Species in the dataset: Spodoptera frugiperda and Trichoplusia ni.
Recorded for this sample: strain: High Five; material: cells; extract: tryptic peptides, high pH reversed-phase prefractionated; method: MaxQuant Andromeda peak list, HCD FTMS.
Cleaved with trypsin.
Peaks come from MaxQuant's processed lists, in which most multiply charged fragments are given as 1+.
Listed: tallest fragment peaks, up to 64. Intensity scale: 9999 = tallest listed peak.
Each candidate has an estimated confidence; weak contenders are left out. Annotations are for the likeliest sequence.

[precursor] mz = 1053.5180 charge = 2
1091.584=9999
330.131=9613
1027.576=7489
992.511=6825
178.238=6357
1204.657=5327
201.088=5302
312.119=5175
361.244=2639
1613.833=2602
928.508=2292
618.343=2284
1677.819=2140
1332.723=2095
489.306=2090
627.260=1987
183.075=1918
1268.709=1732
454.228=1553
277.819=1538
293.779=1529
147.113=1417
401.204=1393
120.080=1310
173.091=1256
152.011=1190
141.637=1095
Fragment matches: 147.113: y1 +K, 361.244: y3 +TI, 489.306: y4 +Q, 618.343: y5 +E, 992.511: y8 +NM(+15.99)I, 1091.584: y9 +V, 1204.657: y10 +I, 1332.723: y11 +Q, 1677.819: y14 +SEE, 201.088: b2 +EA, 330.131: b3 +E, 928.508: y8-CH4SO, 1027.576: y9-CH4SO, 1613.833: y14-CH4SO, 183.075: b2-H2O, 312.119: b3-H2O, 627.260: b6-H2O, 173.091: a2
Candidate peptides: {"EAEVSEEQIVNM(+15.99)IEQTIK": "99%"}
Modifications: oxidation on M12
Elemental formula: C88H148N22O35S
Precursor mass error: +0.8 ppm
Protein: Viral IAP-associated factor homolog (LOC113504833, A0A7E5WSG6)
Position in protein: 24-41
Species: Trichoplusia ni
Stretches of unproven order: E1-A2, S5-E7, N11-I13, T16-I17